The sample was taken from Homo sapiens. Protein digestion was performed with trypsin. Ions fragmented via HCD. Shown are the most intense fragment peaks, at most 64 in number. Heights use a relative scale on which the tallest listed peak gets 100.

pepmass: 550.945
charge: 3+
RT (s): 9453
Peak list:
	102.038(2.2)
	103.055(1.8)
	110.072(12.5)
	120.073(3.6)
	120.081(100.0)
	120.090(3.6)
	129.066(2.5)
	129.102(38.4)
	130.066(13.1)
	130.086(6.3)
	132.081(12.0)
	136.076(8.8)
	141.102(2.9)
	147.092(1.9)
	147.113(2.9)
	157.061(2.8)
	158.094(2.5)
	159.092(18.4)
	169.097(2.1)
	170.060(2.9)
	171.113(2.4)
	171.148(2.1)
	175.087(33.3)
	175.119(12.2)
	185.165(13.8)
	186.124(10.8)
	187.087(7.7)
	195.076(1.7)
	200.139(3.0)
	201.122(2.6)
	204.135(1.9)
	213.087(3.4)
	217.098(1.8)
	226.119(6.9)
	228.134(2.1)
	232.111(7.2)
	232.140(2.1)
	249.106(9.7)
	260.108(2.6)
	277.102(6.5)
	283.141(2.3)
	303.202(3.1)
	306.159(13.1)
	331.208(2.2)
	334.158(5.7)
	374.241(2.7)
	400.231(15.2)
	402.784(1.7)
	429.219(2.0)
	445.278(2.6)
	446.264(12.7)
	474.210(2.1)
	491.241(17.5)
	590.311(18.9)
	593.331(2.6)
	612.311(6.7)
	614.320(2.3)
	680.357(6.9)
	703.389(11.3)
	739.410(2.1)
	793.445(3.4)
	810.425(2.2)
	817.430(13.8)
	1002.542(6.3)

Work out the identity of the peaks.
120.081 (imm F), 158.094 (y1-NH3), 159.092 (imm W), 175.119 (y1), 186.124 (int(GK)), 200.139 (int(NI-CO)), 228.134 (int(NI)), 232.111 (int(VC[Carbamidomethyl]-CO)), 232.140 (y2), 260.108 (int(VC[Carbamidomethyl])), 306.159 (a2), 331.208 (y3), 334.158 (b2), 474.210 (y4-NH3), 491.241 (y4), 590.311 (y5), 703.389 (y6), 817.430 (y7), 1002.542 (y9)

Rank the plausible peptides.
{"FWEWGKNIVC[Carbamidomethyl]VGR": "very strong"}

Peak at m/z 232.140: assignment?
The peak at m/z 232.140 is assigned to y2, which represents the last 2 residues (GR), charge 1+.

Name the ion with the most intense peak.
The signal at m/z 120.081 corresponds to imm F, namely the immonium ion of phenylalanine.

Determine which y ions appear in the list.
y1, y2, y3, y4, y5, y6, y7 and y9.